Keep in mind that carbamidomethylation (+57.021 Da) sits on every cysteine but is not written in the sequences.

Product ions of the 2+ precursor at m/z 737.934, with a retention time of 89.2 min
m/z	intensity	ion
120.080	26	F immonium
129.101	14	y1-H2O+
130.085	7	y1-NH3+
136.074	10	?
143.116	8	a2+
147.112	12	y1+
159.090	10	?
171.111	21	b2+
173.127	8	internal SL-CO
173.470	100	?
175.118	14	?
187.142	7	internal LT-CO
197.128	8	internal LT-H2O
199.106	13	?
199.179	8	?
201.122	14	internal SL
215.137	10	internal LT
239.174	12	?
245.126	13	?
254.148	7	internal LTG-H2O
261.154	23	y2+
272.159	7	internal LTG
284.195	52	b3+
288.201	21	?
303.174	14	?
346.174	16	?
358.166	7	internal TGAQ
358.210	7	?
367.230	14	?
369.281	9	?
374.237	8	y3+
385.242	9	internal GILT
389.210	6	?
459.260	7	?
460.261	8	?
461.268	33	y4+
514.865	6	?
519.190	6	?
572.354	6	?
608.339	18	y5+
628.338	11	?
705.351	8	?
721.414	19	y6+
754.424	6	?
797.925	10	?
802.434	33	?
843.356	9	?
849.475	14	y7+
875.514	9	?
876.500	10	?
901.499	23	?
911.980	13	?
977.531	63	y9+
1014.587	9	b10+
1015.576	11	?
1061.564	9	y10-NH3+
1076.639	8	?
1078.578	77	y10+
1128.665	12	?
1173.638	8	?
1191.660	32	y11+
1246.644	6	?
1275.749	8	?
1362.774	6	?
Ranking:
* LGILTGAQLFSLNK, secure
Modified residues: none
Formula: C68H115N17O19
Calculated mass: 1473.8555 Da
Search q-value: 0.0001
Measured neutral mass: 1473.853 Da
Residues the ladder does not order: L1-G2, G6-A7

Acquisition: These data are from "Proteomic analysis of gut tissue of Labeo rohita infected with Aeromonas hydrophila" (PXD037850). The analysed material came from Labeo rohita. The sample: material: intestine tissue; treatment: vehicle (PBS injection); time: 48 hours post infection. The enzyme used for digestion was trypsin. The instrument in this experiment was Orbitrap Fusion; ions were fragmented by HCD.